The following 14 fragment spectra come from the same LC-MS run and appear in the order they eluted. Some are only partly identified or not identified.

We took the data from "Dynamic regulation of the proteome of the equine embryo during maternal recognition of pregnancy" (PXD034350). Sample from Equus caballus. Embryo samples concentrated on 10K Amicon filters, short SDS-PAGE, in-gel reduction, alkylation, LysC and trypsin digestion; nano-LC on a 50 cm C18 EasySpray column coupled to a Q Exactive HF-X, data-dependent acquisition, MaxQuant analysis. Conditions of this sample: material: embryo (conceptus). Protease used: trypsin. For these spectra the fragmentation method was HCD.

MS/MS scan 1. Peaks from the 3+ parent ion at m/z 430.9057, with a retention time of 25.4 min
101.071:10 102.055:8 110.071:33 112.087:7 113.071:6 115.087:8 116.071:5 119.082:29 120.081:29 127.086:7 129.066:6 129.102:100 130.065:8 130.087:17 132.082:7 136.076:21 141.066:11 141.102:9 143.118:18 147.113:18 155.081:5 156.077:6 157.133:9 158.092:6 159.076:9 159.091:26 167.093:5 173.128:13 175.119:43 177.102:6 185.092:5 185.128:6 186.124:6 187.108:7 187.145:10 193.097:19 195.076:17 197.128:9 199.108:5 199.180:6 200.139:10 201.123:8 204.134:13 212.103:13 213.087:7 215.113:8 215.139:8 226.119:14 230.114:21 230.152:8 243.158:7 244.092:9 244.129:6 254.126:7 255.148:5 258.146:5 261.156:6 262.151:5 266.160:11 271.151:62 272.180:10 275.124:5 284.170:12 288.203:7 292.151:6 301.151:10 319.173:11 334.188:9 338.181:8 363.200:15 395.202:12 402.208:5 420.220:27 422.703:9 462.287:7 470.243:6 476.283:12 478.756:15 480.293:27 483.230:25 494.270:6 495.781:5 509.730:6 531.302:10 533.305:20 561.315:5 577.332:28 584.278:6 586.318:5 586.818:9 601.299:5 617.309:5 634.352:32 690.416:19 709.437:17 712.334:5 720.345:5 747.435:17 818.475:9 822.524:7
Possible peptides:
* TQAD(cam)KLTLTSR	toss-up
* TQADK(cam)LTLTSR	long shot
Localization is not certain.
Ion assignments (top candidate): y1 175.119 | y5 577.332 | b2 230.114 | y6 690.416 | y3 363.200 | b2-H2O 212.103 | y4 476.283 | imm(Q) 101.071 | b3 301.151 | y9^2 531.302 | y10-NH3^2 586.818 | imm(R-NH3) 112.087 | b2-NH3 213.087 | y1-NH3 158.092 | y2 262.151 | b5 601.299 | y8^2 495.781

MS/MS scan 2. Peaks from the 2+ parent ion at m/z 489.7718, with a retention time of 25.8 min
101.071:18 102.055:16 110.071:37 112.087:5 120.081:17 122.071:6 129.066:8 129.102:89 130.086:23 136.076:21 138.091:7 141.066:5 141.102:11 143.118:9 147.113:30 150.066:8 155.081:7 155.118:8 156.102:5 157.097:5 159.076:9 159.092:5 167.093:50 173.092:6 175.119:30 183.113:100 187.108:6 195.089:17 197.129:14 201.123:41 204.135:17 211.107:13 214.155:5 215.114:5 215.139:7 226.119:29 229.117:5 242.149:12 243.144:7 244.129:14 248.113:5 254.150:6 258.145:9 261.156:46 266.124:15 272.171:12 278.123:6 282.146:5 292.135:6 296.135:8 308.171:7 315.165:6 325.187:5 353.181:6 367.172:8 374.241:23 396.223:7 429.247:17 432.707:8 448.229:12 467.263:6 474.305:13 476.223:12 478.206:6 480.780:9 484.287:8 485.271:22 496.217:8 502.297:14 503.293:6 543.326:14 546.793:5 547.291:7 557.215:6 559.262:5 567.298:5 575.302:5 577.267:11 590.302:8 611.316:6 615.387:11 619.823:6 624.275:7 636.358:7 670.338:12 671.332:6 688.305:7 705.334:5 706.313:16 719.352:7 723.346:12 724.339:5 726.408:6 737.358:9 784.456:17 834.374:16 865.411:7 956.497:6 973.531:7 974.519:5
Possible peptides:
* H(cam)PGVAALEK	long shot
* (cam)-HPGVAALEK	long shot
Localization is not certain.
Ion assignments (top candidate): y1-H2O 129.102 | a1 167.093 | imm(H) 110.071 | y1 147.113 | y1-NH3 130.086 | y8 784.456 | imm(E) 102.055 | b4 448.229 | y2-H2O 258.145 | b6 590.302 | b2 292.135

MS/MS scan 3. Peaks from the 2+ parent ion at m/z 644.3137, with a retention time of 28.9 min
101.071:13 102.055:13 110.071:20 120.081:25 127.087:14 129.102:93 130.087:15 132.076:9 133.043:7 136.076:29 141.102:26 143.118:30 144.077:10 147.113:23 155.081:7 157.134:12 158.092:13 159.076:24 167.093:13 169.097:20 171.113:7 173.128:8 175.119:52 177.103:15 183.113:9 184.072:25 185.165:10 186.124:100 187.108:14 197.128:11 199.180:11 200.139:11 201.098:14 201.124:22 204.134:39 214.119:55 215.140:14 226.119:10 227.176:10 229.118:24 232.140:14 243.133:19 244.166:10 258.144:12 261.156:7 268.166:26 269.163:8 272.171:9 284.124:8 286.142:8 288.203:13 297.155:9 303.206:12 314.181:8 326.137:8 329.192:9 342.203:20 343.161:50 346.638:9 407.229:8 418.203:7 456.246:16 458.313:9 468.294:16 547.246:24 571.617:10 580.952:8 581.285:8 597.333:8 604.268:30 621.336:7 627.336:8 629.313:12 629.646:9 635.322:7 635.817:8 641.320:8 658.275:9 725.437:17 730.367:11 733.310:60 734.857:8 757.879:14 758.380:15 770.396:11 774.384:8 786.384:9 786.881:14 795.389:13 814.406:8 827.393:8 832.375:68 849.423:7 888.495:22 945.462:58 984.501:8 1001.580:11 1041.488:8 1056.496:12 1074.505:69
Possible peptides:
* NVELVEGEE(cam)GR	likely
Ion assignments: a2 186.124 | y9 1074.505 | y7 832.375 | y6 733.310 | y8 945.462 | b2 214.119 | y1 175.119 | b3 343.161 | y5 604.268 | y4 547.246 | VEL internal 342.203 | b4 456.246 | y2 232.140 | y1-NH3 158.092 | imm(E) 102.055 | b9 1056.496 | VEG internal 286.142 | b3-NH3 326.137 | y3 418.203

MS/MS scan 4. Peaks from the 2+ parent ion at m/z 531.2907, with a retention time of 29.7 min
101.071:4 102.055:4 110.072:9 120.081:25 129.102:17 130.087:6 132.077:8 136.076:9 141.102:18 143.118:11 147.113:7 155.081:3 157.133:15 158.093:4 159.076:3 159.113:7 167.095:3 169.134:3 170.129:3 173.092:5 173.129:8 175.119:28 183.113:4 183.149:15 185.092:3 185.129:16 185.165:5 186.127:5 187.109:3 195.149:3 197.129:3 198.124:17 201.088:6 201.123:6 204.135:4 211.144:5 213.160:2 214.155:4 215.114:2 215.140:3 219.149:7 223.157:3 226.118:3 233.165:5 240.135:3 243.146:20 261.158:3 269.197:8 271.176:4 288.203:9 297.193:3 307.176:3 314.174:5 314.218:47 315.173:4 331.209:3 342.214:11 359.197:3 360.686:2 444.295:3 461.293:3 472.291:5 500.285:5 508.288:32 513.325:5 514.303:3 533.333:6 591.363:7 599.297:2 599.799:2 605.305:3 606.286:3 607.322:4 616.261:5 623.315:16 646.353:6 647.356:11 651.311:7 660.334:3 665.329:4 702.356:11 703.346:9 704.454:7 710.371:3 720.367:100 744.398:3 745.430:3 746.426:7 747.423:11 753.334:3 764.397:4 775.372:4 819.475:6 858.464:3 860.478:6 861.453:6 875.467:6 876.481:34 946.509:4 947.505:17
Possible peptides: not identified

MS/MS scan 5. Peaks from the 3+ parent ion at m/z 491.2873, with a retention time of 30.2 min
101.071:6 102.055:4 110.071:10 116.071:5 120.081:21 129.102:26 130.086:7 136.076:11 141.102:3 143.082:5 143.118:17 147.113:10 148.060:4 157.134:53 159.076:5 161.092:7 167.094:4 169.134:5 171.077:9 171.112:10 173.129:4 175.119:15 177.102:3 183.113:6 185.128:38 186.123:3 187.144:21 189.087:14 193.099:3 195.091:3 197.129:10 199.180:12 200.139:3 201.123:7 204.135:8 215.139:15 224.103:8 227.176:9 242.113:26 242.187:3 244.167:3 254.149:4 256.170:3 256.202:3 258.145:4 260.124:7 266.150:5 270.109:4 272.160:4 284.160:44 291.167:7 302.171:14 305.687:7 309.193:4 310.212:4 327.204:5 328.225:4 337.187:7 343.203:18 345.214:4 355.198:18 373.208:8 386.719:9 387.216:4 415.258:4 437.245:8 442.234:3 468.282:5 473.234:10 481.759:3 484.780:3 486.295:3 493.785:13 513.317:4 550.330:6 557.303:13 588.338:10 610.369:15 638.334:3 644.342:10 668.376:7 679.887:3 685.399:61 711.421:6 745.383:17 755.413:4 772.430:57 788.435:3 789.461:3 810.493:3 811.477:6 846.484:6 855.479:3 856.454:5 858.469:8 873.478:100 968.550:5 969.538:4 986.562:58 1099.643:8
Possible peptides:
* IASTILTSPD(cam)LRK	likely
Ion assignments: y7 873.478 | y5 685.399 | y8 986.562 | y6 772.430 | a2 157.134 | STI-H2O internal 284.160 | b2 185.128 | y1-H2O 129.102 | PD(cam)-CO internal 242.113 | TI-CO internal 187.144 | b4-H2O 355.198 | y5^2 343.203 | TI internal 215.139 | ST internal 189.087 | STI internal 302.171 | y8^2 493.785 | IL-CO internal 199.180 | y1 147.113 | TI-H2O internal 197.129 | y6^2 386.719 | ST-H2O internal 171.077 | IL internal 227.176 | b4 373.208 | y9 1099.643 | y7^2 437.245 | AST internal 260.124 | ST-CO internal 161.092 | y5-NH3 668.376 | y1-NH3 130.086 | y9^2 550.330 | b5-H2O 468.282 | y7-NH3 856.454 | AS internal 159.076 | y8-H2O 968.550 | y8-NH3 969.538 | b3 272.160 | TIL internal 328.225 | PD(cam) internal 270.109 | a4 345.214 | b3-H2O 254.149 | STIL internal 415.258 | TIL-H2O internal 310.212 | y3-NH3^2 200.139 | b5 486.295 | y8-H2O^2 484.780 | a3 244.167 | y12^2 679.887

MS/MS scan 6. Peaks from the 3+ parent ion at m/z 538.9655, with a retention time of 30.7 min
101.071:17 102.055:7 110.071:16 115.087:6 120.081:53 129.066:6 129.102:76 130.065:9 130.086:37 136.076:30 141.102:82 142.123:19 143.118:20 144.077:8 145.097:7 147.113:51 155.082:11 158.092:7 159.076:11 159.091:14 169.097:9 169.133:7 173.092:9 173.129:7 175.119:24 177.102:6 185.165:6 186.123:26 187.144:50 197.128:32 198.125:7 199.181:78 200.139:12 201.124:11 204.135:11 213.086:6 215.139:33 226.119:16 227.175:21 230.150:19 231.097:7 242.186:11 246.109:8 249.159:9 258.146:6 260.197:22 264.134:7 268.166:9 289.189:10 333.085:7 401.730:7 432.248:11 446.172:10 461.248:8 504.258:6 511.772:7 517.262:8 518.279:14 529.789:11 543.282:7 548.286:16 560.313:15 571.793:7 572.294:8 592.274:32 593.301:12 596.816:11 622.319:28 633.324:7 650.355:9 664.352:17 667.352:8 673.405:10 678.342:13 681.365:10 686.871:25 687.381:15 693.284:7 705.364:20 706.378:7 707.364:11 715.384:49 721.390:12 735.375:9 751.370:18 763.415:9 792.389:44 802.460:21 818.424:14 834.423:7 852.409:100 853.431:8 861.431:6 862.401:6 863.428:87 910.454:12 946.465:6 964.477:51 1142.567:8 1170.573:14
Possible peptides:
* (cam)-KGPQIRDWGPYLK	likely
* K(cam)GPQIRDWGPYLK	long shot
Localization is not certain.
Ion assignments (top candidate): y1-H2O 129.102 | y1 147.113 | y12^2 715.384 | y1-NH3 130.086 | imm(Y) 136.076 | b1 186.123 | y11^2 686.871 | y2 260.197 | imm(Q) 101.071 | b2-NH3 226.119 | b9^2 548.286 | y5-NH3 560.313 | imm(W) 159.091 | b11^2 678.342 | y2-H2O 242.186 | b10^2 596.816 | y6 763.415 | y12-H2O^2 706.378

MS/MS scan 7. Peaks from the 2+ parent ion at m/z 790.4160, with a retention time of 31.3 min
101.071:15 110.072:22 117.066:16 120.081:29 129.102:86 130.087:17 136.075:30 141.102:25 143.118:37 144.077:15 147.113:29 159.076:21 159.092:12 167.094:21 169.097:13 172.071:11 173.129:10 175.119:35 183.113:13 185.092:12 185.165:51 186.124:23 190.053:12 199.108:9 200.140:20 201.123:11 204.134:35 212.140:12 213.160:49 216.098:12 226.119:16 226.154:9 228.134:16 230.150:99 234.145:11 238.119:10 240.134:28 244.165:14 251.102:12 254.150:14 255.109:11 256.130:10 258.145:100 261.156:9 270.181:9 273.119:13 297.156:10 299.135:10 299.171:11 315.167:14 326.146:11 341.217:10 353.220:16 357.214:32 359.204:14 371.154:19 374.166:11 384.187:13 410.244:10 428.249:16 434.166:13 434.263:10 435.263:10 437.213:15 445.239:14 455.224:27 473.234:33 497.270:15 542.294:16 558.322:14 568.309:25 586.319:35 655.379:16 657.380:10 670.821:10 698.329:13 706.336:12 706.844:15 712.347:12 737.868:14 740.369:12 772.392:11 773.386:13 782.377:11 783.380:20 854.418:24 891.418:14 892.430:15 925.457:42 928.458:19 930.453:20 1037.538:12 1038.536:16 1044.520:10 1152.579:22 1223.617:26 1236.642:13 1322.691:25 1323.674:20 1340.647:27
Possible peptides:
* (cam)-SLVANLAAANC(cam)YKK	likely
Ion assignments: b2 258.145 | a2 230.150 | y1-H2O 129.102 | y8 925.457 | b3 357.214 | imm(Y) 136.075 | y1 147.113 | b2-H2O 240.134 | y11 1223.617 | y12 1322.691 | y7 854.418 | y10 1152.579 | y6 783.380 | y1-NH3 130.087 | b6 655.379 | b4 428.249 | y9 1038.536 | b5 542.294 | a1 117.066 | y5 712.347 | ANL internal 299.171 | b4-H2O 410.244

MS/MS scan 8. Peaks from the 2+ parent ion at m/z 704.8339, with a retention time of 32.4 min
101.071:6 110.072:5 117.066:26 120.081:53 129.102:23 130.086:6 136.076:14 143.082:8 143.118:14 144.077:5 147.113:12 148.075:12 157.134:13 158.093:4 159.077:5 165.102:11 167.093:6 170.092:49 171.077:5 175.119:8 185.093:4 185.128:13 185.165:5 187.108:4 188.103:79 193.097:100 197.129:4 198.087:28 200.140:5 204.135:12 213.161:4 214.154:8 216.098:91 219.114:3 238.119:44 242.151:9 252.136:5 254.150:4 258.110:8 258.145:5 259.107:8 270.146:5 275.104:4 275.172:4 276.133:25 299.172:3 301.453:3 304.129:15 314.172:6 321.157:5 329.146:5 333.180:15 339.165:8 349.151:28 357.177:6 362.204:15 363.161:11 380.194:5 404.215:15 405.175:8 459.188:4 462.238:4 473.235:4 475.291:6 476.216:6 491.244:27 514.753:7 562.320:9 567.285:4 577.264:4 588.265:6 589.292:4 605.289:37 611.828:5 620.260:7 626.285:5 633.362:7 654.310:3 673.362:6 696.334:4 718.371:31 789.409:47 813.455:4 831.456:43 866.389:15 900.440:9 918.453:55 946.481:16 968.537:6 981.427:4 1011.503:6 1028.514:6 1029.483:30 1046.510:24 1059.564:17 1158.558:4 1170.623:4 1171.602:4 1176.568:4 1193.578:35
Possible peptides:
* (cam)-SAFQEALNSAGEK	long shot
Ion assignments: b2 216.098 | a2 188.103 | y9 918.453 | imm(F) 120.081 | y8 789.409 | y6 605.289 | y11 1193.578 | y7 718.371 | y10-NH3 1029.483 | b2-H2O 198.087 | y5 491.244 | a1 117.066 | FQ internal 276.133 | y10 1046.510 | y1-H2O 129.102 | y4 404.215 | y3 333.180 | AL-CO internal 157.134 | AL internal 185.128 | y1 147.113 | y9-H2O 900.440 | FQE internal 405.175 | QE internal 258.110 | y10-H2O^2 514.753 | imm(Q) 101.071 | y1-NH3 130.086 | AFQE internal 476.216 | y6-NH3 588.265 | EAL internal 314.172 | QEA internal 329.146 | SA internal 159.077 | y2-H2O 258.145 | y5-H2O 473.235 | ALN internal 299.172 | AF internal 219.114

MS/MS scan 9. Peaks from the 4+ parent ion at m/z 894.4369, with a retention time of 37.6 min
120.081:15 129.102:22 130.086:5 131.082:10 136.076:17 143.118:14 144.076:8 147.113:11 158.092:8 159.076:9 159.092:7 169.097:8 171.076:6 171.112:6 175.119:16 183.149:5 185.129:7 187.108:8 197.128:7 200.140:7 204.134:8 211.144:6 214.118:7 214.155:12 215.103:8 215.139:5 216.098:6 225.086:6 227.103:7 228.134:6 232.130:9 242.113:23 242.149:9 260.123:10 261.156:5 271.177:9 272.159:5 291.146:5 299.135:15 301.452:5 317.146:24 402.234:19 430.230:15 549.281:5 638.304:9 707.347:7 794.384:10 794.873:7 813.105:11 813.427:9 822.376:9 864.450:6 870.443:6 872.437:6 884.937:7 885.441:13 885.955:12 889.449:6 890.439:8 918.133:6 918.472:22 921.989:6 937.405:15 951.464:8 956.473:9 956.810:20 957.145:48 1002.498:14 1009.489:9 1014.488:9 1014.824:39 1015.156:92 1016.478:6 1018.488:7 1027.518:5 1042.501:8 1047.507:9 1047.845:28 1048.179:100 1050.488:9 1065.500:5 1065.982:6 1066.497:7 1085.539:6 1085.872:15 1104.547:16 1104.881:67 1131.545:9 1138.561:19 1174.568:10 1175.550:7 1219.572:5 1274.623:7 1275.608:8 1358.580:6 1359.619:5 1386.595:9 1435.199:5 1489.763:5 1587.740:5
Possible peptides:
* LASPSGSTSSGLEVVAPEGTSAPTGGPGALDDSATIC(cam)R at M+2	very likely
Ion assignments: y1 175.119 | y8 937.405 | y16^2 794.384 | b13 1174.568 | y7 822.376 | y12^2 638.304 | y9 1050.488 | y12 1275.608 | y1-NH3 158.092 | b2 185.129 | y6 707.347 | y16 1587.740 | y4 549.281 | b12-H2O 1027.518 | y22^2 1065.500 | b3 272.159

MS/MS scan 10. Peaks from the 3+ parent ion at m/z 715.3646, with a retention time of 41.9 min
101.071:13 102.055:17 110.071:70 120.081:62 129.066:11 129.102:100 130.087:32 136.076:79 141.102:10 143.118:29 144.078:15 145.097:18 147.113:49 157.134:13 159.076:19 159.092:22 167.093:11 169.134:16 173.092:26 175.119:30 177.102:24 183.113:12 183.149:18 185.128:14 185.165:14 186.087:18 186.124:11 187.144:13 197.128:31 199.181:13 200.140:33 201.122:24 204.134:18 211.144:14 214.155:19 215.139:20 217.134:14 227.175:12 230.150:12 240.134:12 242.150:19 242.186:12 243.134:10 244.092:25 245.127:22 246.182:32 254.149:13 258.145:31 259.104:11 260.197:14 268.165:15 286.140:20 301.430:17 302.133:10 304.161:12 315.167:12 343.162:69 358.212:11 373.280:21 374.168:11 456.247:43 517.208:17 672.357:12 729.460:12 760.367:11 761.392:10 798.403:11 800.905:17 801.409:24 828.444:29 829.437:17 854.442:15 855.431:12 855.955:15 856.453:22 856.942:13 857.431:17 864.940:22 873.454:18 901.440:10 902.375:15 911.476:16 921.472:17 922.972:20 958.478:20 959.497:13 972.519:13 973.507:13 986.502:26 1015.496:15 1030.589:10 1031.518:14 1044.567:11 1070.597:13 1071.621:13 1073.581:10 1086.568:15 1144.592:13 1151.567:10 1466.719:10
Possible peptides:
* TAELQAQWERLEALAEER at M+1	likely
Ion assignments: y1 175.119 | b2 173.092 | y13^2 M+1 801.409 | b15^2 M+1 856.453 | y14^2 864.940 | imm(W) 159.092 | a2 145.097 | y15^2 921.472 | imm(E) 102.055 | y13^2 800.905 | b16-H2O^2 911.476 | y9 1086.568 | b15^2 855.955 | imm(Q) 101.071 | y2 304.161 | b3 302.133

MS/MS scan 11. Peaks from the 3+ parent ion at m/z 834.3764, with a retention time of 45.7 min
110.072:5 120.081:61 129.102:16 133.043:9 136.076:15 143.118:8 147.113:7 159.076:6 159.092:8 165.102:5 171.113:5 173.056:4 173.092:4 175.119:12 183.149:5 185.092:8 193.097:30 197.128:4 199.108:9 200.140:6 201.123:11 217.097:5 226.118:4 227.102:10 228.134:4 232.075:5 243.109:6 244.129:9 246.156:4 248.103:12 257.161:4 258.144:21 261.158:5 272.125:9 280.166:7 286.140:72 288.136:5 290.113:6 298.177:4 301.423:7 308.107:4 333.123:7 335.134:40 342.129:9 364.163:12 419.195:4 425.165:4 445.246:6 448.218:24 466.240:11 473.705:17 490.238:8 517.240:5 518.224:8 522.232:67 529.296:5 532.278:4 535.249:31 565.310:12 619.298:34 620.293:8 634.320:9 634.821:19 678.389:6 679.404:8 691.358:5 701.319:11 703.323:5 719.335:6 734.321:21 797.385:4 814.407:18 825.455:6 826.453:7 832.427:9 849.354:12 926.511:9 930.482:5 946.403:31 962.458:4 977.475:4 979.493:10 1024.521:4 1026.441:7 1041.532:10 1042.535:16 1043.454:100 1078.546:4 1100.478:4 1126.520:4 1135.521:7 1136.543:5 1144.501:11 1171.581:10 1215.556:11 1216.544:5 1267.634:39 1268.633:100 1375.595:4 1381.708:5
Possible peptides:
* (cam)-YNLSPSIFFC(cam)ATPPDDGNLC(cam)R	likely
Ion assignments: y9 1043.454 | y9^2 522.232 | imm(F) 120.081 | b2 335.134 | y5 619.298 | y8 946.403 | b4 535.249 | a1 193.097 | b3 448.218 | y6 734.321 | b7-H2O 814.407 | y8^2 473.705 | imm(Y) 136.076 | y1 175.119 | y7 849.354 | y10 1144.501 | LS internal 201.123 | b6-H2O 701.319 | y11 1215.556 | b8 979.493 | SPS internal 272.125 | TP internal 199.108 | b7 832.427 | imm(C(cam)) 133.043 | b4-NH3 518.224 | SP internal 185.092 | y9-NH3 1026.441 | LSP-H2O internal 280.166 | C(cam)AT internal 333.123 | b6 719.335 | PSIF internal 445.246 | NL-CO internal 200.140 | IF internal 261.158 | C(cam)A internal 232.075 | b4-H2O 517.240 | TP-CO internal 171.113 | NL internal 228.134 | b8-NH3 962.458 | DG internal 173.056 | PPDD internal 425.165 | LSP internal 298.177 | FC(cam) internal 308.107 | AT internal 173.092

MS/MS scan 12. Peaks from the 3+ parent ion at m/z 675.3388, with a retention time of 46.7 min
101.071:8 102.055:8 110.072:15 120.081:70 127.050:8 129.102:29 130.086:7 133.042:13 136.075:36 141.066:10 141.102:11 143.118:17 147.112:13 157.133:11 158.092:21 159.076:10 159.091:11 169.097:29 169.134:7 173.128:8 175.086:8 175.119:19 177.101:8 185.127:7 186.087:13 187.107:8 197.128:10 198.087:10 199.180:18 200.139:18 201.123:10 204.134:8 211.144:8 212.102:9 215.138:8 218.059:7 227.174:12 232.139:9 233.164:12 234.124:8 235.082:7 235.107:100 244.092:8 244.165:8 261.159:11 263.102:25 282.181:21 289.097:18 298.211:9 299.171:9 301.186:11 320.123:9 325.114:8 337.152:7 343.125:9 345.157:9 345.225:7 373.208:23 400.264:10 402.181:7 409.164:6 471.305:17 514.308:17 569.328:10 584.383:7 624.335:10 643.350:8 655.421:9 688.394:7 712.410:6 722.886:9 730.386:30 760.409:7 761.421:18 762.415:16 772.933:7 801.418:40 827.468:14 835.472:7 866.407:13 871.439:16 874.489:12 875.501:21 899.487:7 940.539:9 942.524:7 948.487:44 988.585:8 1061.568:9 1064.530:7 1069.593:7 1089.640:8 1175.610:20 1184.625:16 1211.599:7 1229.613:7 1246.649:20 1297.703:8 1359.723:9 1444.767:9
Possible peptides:
* DFGC(cam)ALLANLFASEGRPGK at M+1	near certain
Ion assignments: a2 235.107 | imm(F) 120.081 | y9 948.487 | y8 801.418 | y7 730.386 | y1-H2O 129.102 | b2 263.102 | y11 1175.610 | y12 1246.649 | GC(cam)A internal 289.097 | y5 514.308 | y1 147.112 | imm(C(cam)) 133.042 | y3 301.186 | y10 1061.568 | C(cam)AL internal 345.157 | b3 320.123 | y13 1359.723 | LAN internal 299.171 | ALL internal 298.211 | imm(E) 102.055 | y2 204.134 | y2-NH3 187.107 | y6 643.350 | y12-NH3 1229.613 | y1-NH3 130.086 | GC(cam)AL internal 402.181

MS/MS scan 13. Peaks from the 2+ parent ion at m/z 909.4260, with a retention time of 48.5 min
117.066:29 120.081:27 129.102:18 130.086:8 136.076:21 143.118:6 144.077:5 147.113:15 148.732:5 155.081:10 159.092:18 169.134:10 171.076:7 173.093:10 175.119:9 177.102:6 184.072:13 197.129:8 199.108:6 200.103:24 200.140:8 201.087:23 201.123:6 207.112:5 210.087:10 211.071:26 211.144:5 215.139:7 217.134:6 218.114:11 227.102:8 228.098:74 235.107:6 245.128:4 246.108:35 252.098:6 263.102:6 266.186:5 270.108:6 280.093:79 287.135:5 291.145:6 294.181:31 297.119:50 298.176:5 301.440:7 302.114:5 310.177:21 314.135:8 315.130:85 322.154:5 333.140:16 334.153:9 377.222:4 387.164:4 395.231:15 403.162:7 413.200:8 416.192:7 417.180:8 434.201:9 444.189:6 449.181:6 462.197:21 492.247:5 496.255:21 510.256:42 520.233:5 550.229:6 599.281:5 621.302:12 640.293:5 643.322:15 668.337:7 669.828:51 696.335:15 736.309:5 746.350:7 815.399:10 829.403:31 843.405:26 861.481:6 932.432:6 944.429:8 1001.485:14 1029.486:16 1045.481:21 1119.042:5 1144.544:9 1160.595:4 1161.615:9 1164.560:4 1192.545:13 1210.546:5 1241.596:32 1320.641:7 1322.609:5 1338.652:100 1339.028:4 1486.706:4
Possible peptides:
* (cam)-STSFPPVTDWFWYK	likely
Ion assignments: y10 1338.652 | b3-H2O 315.130 | b2-H2O 228.098 | y10^2 669.828 | PPVTD internal 510.256 | b2 246.108 | y9 1241.596 | y5 829.403 | PPV internal 294.181 | a1 117.066 | imm(F) 120.081 | b4-H2O 462.197 | imm(Y) 136.076 | y3 496.255 | y2 310.177 | y7 1045.481 | imm(W) 159.092 | y1-H2O 129.102 | b3 333.140 | y1 147.113 | PPVT internal 395.231 | PPVTDW internal 696.335 | y4 643.322 | y9^2 621.302 | a2 218.114 | PV-CO internal 169.134 | y8 1144.544 | WF internal 334.153 | PVTD internal 413.200 | PV internal 197.129 | y1-NH3 130.086 | y6 944.429 | PVTDWF internal 746.350 | TDW internal 403.162 | y10-H2O 1320.641 | SF internal 235.107 | FP-CO internal 217.134 | DWF internal 449.181 | VT internal 201.123 | TDWF internal 550.229 | PVTDW internal 599.281 | WFW internal 520.233 | SF-CO internal 207.112 | PVT internal 298.176 | DW internal 302.114 | b11 1322.609 | FP internal 245.128

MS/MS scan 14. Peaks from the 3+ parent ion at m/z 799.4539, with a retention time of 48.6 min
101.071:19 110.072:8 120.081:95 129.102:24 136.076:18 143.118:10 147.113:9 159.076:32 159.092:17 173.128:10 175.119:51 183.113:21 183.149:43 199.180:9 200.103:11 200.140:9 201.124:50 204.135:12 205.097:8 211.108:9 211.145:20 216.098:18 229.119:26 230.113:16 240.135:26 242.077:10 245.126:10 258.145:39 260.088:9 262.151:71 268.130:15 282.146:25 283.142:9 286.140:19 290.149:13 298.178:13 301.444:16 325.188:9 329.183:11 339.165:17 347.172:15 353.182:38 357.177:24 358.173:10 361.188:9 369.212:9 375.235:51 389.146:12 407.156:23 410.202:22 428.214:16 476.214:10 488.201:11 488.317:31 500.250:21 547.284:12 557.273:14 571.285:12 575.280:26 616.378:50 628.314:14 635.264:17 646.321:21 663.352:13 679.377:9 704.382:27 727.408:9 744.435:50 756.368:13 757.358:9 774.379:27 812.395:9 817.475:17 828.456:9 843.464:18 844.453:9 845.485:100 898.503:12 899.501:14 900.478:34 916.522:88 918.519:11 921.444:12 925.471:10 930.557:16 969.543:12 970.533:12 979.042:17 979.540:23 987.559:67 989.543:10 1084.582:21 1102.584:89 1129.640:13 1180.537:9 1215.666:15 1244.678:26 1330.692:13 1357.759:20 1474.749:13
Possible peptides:
* EVPLSALTNILDAQLISQWKR at M+1	near certain
Ion assignments: b20-NH3^2 1102.584 | y1 175.119 | a2 201.124 | y5 704.382 | b2 229.119 | y10 1244.678 | y17^2 M+1 979.540 | y11 1357.759 | imm(Q) 101.071 | y14^2 843.464 | y17^2 979.042 | y6 817.475 | imm(W) 159.092 | y7 930.557 | y9 1129.640 | a3 298.178 | y17-NH3^2 970.533 | y12-NH3^2 727.408 | b2-H2O 211.108 | y11^2 679.377